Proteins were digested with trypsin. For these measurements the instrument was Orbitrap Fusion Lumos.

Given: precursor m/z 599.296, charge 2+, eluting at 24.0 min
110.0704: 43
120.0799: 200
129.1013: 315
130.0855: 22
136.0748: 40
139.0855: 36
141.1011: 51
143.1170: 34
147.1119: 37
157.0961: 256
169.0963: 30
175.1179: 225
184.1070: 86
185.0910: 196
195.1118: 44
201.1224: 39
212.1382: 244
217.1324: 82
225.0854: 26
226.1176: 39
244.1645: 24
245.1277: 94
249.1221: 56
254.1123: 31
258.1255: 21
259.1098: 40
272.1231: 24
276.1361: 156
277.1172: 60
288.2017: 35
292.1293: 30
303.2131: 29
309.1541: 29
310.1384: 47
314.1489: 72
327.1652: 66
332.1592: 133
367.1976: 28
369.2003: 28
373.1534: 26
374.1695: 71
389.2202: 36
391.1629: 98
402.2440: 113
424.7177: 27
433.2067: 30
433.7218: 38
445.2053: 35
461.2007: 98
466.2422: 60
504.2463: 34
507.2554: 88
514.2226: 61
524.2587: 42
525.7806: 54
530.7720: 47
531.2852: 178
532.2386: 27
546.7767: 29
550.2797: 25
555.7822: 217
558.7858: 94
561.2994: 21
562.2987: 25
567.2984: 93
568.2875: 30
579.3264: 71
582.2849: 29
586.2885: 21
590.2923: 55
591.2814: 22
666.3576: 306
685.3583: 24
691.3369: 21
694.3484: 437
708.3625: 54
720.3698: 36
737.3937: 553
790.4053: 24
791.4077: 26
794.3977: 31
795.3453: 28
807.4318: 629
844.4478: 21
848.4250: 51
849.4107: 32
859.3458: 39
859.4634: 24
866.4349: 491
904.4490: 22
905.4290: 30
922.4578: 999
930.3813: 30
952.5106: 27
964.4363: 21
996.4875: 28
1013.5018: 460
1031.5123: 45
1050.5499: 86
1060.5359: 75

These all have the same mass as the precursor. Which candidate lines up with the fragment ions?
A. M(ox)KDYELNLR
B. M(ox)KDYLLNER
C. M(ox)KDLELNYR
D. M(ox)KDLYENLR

Result: D, M(ox)KDLYENLR.

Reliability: 99%
What each peak is: y1 at 175.12; y2 at 288.20; y3 at 402.24; y4 at 531.29; y5 at 694.35; y6 at 807.43; y7 at 922.46; y8 at 1050.55; y8++ at 525.78; b2 at 276.14; b3 at 391.16; b4 at 504.25; y6-NH3 at 790.41; y7-H2O at 904.45; y7-NH3 at 905.43; b2-CH4SO at 212.14; b2-H2O at 258.13; b2-NH3 at 259.11; b3-CH4SO at 327.17; b3-H2O at 373.15; precursor-CH4SO++ at 567.30; precursor-H2O++ at 590.29; imm. Y at 136.07